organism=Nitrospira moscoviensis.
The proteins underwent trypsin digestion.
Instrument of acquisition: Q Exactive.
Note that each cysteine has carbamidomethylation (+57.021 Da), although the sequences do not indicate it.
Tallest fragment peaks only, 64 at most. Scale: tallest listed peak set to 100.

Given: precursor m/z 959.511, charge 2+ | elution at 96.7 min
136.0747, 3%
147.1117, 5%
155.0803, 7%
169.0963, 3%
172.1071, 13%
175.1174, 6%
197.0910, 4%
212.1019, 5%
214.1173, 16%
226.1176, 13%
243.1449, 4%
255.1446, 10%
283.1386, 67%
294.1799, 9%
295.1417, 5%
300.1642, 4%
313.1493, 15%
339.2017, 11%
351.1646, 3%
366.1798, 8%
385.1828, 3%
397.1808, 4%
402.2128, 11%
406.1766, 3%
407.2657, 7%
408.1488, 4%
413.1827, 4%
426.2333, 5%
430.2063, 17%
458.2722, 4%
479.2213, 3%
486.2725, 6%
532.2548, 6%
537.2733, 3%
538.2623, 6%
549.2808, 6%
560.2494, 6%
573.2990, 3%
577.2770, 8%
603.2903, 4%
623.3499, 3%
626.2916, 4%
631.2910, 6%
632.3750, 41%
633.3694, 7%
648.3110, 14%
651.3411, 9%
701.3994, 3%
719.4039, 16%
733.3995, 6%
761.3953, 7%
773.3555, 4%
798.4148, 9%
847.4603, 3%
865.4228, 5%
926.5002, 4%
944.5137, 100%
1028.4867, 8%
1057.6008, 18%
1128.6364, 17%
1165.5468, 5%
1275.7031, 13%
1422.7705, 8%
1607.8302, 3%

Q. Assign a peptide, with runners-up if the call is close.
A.
1) VNPGQFFALPQSPQLFK | 0.99

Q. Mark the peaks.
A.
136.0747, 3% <?>
147.1117, 5% <y1+>
155.0803, 7% <PG internal>
169.0963, 3% <?>
172.1071, 13% <?>
175.1174, 6% <?>
197.0910, 4% <b2-NH3+>
212.1019, 5% <NP internal>
214.1173, 16% <b2+>
226.1176, 13% <PQ internal>
243.1449, 4% <?>
255.1446, 10% <?>
283.1386, 67% <PGQ internal>
294.1799, 9% <y2+>
295.1417, 5% <FF internal>
300.1642, 4% <?>
313.1493, 15% <PQS internal>
339.2017, 11% <LPQ internal>
351.1646, 3% <b4-NH3+>
366.1798, 8% <FFA internal>
385.1828, 3% <?>
397.1808, 4% <NPGQ internal>
402.2128, 11% <?>
406.1766, 3% <?>
407.2657, 7% <y3+>
408.1488, 4% <?>
413.1827, 4% <?>
426.2333, 5% <LPQS internal>
430.2063, 17% <PGQF internal>
458.2722, 4% <?>
479.2213, 3% <b5-NH3+>
486.2725, 6% <?>
532.2548, 6% <?>
537.2733, 3% <?>
538.2623, 6% <PQSPQ internal>
549.2808, 6% <?>
560.2494, 6% <?>
573.2990, 3% <?>
577.2770, 8% <PGQFF internal>
603.2903, 4% <?>
623.3499, 3% <?>
626.2916, 4% <b6-NH3+>
631.2910, 6% <?>
632.3750, 41% <y5+>
633.3694, 7% <?>
648.3110, 14% <PGQFFA internal>
651.3411, 9% <PQSPQL internal>
701.3994, 3% <y6-H2O+>
719.4039, 16% <y6+>
733.3995, 6% <?>
761.3953, 7% <?>
773.3555, 4% <b7-NH3+>
798.4148, 9% <?>
847.4603, 3% <y7+>
865.4228, 5% <?>
926.5002, 4% <y8-H2O+>
944.5137, 100% <y8+>
1028.4867, 8% <?>
1057.6008, 18% <y9+>
1128.6364, 17% <y10+>
1165.5468, 5% <?>
1275.7031, 13% <y11+>
1422.7705, 8% <y12+>
1607.8302, 3% <?>